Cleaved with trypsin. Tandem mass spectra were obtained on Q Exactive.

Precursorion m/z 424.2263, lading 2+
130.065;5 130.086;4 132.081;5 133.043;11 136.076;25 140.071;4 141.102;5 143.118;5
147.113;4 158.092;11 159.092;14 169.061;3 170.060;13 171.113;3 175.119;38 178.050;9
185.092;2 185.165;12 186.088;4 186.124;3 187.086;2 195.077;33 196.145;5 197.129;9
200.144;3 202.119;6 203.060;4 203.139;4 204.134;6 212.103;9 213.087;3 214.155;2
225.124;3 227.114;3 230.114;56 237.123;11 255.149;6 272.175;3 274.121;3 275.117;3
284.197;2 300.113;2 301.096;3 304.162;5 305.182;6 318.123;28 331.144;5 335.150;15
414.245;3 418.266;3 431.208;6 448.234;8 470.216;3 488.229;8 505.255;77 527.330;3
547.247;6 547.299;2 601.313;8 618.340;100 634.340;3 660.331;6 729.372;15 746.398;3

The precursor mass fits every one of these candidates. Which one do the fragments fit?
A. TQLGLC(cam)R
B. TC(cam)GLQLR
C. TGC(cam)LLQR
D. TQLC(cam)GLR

A, peptide TQLGLC(cam)R. Matches (b and y ions) = 7 for A, 2 for B, 2 for C and 5 for D.

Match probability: 99%
Fragment annotation:
175.119  y1 +R
335.150  y2 +C(cam)
448.234  y3 +L
505.255  y4 +G
618.340  y5 +L
746.398  y6 +Q
230.114  b2 +TQ
158.092  y1-17
318.123  y2-17
431.208  y3-17
488.229  y4-17
601.313  y5-17
729.372  y6-17
212.103  b2-18
213.087  b2-17
202.119  a2
143.118  internal LG-28
171.113  internal LG
274.121  internal LC(cam)
284.197  internal LGL
331.144  internal GLC(cam)
133.043  imm C(cam)